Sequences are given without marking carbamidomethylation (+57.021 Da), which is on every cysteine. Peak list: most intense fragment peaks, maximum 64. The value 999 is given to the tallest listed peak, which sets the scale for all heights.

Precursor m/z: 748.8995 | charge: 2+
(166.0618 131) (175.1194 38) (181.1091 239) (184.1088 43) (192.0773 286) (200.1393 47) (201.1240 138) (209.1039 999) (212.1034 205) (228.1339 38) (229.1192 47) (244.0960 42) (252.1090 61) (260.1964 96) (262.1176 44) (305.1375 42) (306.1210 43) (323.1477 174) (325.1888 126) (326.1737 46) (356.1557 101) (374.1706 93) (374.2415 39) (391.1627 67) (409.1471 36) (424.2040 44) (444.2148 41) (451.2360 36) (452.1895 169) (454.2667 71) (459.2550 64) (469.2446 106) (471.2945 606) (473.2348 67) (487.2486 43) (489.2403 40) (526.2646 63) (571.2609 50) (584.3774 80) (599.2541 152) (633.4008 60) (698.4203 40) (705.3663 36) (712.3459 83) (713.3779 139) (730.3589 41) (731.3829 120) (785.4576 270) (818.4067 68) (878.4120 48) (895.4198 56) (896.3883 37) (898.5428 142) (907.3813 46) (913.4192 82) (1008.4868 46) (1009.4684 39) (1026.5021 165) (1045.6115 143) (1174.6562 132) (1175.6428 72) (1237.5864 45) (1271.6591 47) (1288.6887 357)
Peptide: AHNEFISNLPNIK
Confidence in the match: almost certain
Modifications: none | Molecular formula: C67H105N19O20 | Precursor error: +4.1 ppm | Intensity explained: 74% | Observed mass: 1495.784 Da | Order not fixed by the main ion series: I12-K13
Ions assigned: [(181.1091, "a(2)"), (184.1088, "PN-CO internal"), (200.1393, "NL-CO internal"), (201.1240, "IS internal"), (209.1039, "b(2)"), (212.1034, "PN internal"), (228.1339, "NL internal"), (252.1090, "HN internal"), (260.1964, "y(2)"), (305.1375, "b(3)-H2O"), (306.1210, "b(3)-NH3"), (323.1477, "b(3)"), (325.1888, "NLP internal"), (374.2415, "y(3)"), (391.1627, "NEF internal"), (452.1895, "b(4)"), (454.2667, "y(4)-NH3"), (471.2945, "y(4)"), (571.2609, "a(5)"), (584.3774, "y(5)"), (599.2541, "b(5)"), (698.4203, "y(6)"), (712.3459, "b(6)"), (713.3779, "y(12)²⁺"), (785.4576, "y(7)"), (895.4198, "b(8)-H2O"), (896.3883, "b(8)-NH3"), (898.5428, "y(8)"), (913.4192, "b(8)"), (1008.4868, "b(9)-H2O"), (1009.4684, "b(9)-NH3"), (1026.5021, "b(9)"), (1045.6115, "y(9)"), (1174.6562, "y(10)"), (1237.5864, "b(11)"), (1271.6591, "y(11)-NH3"), (1288.6887, "y(11)")]

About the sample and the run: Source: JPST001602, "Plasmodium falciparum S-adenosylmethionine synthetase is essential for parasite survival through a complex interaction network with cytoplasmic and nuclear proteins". Experimental condition: organism: Plasmodium falciparum; strain: NF54; extract: streptavidin pull-down of biotinylated proteins; method: nanoLC-MS/MS Orbitrap Exploris 480 DDA positive mode. Proteins were digested with trypsin. These are HCD spectra.